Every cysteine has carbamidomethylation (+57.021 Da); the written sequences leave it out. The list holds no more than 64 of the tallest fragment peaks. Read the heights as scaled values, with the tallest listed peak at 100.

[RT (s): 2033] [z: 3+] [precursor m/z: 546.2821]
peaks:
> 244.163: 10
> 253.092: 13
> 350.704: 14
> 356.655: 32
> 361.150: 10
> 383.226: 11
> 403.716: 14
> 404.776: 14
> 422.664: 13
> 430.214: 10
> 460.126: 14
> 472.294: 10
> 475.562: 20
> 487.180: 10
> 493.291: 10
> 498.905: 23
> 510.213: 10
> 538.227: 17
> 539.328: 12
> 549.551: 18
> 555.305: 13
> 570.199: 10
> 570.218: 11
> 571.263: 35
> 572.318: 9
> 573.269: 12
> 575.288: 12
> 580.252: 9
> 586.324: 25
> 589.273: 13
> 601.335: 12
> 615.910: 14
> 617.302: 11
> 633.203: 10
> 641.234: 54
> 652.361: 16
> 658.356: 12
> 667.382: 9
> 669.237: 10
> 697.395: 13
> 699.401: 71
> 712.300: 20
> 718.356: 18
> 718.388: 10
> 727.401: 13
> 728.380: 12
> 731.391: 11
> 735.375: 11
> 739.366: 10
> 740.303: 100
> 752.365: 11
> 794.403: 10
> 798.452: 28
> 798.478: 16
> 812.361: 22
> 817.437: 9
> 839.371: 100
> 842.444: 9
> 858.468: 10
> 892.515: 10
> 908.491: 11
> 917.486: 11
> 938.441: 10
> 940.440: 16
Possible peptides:
1. AMGHEDVVVLDGGLPK [very likely, 90%]
Chemical formula: C71H117N19O23S | Bonds covered: 6 of 15 | Species: Caulobacter vibrioides
Peak annotations:
244.163 → y2
586.324 → y6
641.234 → b6
699.401 → y7
740.303 → b7
798.478 → y8
839.371 → b8
938.441 → b9

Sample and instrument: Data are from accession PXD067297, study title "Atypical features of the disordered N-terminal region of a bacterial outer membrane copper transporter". Sample source (organism): Caulobacter vibrioides NA1000. Enzyme: trypsin. Data were collected on timsTOF Pro.